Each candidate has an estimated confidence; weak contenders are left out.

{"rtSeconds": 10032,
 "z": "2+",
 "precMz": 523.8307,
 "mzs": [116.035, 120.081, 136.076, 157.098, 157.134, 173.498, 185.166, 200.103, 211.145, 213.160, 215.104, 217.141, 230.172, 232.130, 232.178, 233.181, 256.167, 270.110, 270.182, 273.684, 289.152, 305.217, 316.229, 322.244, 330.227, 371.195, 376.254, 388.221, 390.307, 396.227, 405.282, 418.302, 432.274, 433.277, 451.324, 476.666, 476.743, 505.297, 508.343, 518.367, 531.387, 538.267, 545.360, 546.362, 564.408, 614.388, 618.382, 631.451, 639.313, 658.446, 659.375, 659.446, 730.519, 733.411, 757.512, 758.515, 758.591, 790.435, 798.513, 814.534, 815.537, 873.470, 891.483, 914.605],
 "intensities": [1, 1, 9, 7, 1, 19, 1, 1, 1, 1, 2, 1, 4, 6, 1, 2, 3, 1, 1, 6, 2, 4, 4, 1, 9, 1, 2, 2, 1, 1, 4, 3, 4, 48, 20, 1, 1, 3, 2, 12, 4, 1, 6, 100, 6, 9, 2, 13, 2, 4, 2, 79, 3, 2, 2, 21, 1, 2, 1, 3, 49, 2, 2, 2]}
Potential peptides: {"(tmtpro)-QLIVGVN": 0.75, "(tmtpro)-QILVGVN": 0.20}
Mass alone cannot separate the I and L versions.
Marked peaks for the leading candidate: b2 at 546.362 | b3 at 659.446 | b5 at 815.537 | b1 at 433.277 | b4 at 758.515 | a3 at 631.451 | a2 at 518.367 | y6 at 614.388 | VG internal at 157.098 | y2 at 232.130 | tag ion at 305.217 | a1 at 405.282 | a4 at 730.519 | VGV internal at 256.167 | y2-NH3 at 215.104 | b6 at 914.605 | y4 at 388.221 | y3 at 289.152 | IV internal at 213.160 | y4-NH3 at 371.195 | IV-CO internal at 185.166 | y1-NH3 at 116.035 | b5-NH3 at 798.513 | IVG internal at 270.182

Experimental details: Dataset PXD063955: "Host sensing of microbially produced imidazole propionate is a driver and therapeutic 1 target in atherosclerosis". Species: Mus musculus. The proteins had been digested by trypsin. Acquired on Orbitrap Fusion with HCD.